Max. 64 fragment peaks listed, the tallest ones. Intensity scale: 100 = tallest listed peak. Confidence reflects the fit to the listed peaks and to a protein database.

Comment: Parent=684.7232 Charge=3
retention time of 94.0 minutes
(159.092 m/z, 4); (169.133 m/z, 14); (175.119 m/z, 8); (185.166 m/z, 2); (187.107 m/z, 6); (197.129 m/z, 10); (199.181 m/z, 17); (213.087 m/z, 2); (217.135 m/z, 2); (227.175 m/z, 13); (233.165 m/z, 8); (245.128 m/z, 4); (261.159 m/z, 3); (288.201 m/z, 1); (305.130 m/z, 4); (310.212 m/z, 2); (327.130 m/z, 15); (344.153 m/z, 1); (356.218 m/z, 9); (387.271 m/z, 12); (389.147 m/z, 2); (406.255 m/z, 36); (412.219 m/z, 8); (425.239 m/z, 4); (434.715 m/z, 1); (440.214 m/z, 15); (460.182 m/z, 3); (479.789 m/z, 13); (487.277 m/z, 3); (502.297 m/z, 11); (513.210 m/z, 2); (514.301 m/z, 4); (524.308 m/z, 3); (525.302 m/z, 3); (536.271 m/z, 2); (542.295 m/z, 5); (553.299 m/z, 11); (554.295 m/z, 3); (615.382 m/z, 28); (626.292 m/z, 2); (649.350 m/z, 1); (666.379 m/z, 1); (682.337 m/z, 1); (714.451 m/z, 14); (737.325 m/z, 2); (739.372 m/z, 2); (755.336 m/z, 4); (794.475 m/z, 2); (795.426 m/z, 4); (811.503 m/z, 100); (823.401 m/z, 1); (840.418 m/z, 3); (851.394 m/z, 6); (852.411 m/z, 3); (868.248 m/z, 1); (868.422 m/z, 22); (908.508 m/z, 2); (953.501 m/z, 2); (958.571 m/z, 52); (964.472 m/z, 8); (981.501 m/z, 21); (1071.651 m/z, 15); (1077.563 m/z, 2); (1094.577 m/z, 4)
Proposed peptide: LLEWPDNIIFPVLDVIR
Probability correct: 99%
Modifications: none | Elemental formula: C99H154N22O25 | Monoisotopic mass: 2051.1455 Da | Mass error: +1.1 ppm | Cleavages seen: 13 of 16 | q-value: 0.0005 | Protein's organism: Psylliodes chrysocephalus | Order not fixed by the main ion series: P5-N7
Fragment ions:
811.503  y7
958.571  y8
406.255  y7(2+)
615.382  y5
868.422  b7
981.501  b8
199.181  a2
440.214  int PDNI
327.130  int PDN
1071.651  y9
714.451  y6
169.133  int PV-CO
227.175  b2
479.789  y8(2+)
387.271  y3
502.297  y4
553.299  int PDNII
197.129  int PV
356.218  b3
964.472  b8-NH3
175.119  y1
233.165  int IF-CO
851.394  b7-NH3
542.295  b4
245.128  int FP
1094.577  b9
425.239  int PVLD
514.301  a4
159.092  immonium W
261.159  int IF
524.308  int PVLDV
213.087  int PD
1077.563  b9-NH3
310.212  int PVL
794.475  y7-NH3
217.135  int FP-CO
513.210  int WPDN
288.201  y2

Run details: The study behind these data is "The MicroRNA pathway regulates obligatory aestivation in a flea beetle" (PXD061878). Source species: Psylliodes chrysocephalus. Whole bodies of four females pooled, urea/thiourea extraction, chloroform/methanol precipitation, trypsin digestion in RapiGest, C18 StageTip cleanup; nano-LC reversed phase on Q Exactive HF, data-dependent top-10 HCD, label-free quantification in MaxQuant. Conditions of this sample: material: whole body, adult females (pool of 4). The proteins underwent trypsin digestion. Fragmentation mode: HCD.